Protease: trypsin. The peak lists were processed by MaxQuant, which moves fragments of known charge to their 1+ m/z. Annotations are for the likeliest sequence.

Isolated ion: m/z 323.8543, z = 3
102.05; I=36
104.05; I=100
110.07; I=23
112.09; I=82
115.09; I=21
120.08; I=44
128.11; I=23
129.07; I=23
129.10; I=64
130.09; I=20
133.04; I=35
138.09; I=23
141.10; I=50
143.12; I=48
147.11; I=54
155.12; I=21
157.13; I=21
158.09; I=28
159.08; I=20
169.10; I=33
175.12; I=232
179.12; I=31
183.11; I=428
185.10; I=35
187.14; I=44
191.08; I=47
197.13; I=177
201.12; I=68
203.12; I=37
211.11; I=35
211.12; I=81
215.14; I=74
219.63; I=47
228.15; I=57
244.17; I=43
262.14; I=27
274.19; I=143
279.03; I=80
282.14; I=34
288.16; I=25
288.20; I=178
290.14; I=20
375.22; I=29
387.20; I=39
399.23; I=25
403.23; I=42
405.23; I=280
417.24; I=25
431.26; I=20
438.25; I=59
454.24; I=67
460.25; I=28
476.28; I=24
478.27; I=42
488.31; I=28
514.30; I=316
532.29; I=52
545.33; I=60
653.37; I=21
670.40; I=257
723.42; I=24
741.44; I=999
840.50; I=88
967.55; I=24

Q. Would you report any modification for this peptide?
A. No modification to report.

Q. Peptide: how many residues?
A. Peptide length = 8 residues.

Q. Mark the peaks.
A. a1 (102.05) | immonium R-17 (112.09) | y1-17 (158.09) | y1 (175.12) | a2 (201.12) | b2-18 (211.11) | b4-18^2+ (219.63) | internal-AR (228.15) | b3-18 (282.14) | y2 (288.20) | y3-18 (399.23) | y3 (417.24) | b4-18 (438.25) | internal-ARPE (454.24) | y4 (514.30) | y5-17 (653.37) | y5 (670.40) | y6-18 (723.42) | y6 (741.44) | y7 (840.50)

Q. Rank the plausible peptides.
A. EVARPEIR
ID confidence: 99%

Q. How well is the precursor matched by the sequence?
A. The error is +0.8 ppm, given a calculated m/z of 323.8541.